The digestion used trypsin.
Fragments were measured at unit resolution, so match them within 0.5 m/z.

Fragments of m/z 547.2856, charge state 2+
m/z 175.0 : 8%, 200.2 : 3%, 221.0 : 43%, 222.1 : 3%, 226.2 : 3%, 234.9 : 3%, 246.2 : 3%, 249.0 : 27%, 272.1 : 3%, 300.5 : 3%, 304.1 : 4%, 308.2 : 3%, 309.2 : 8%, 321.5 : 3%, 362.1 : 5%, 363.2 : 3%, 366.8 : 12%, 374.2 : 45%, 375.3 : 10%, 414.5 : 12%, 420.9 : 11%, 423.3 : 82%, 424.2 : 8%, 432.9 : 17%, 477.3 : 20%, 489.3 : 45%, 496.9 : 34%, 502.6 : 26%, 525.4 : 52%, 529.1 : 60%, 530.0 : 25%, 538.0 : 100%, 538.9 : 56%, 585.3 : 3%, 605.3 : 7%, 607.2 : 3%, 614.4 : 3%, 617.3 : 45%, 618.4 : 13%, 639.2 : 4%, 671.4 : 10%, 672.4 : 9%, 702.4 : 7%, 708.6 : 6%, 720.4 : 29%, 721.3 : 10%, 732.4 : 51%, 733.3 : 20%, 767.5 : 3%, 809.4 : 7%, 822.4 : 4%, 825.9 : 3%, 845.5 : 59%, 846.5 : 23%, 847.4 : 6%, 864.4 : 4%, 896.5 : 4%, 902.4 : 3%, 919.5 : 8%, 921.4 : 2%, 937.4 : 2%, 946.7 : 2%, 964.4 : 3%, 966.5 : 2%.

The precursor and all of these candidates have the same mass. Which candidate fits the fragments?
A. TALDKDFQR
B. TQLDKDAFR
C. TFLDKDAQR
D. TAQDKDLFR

Answer: C, TFLDKDAQR. The b and y ion matches total 5 for A, 5 for B, 16 for C and 4 for D.

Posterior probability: 99%
Peak identities:
precursor-H2O 2+: 538.0
y7 2+: 423.3
y7: 845.5
y6: 732.4
y5: 617.3
y3: 374.2
y4: 489.3
a2: 221.0
y8 2+: 496.9
b6: 720.4
b2: 249.0
y7 13C: 846.5
y6 13C: 733.3
b4: 477.3
y5 13C: 618.4
y7-H2O 2+: 414.5
y6 2+: 366.8
b6 13C: 721.3
y3 13C: 375.3
y1: 175.0
b8: 919.5
y5 2+: 309.2
b6-H2O: 702.4
b5: 605.3
b3: 362.1
b8-NH3: 902.4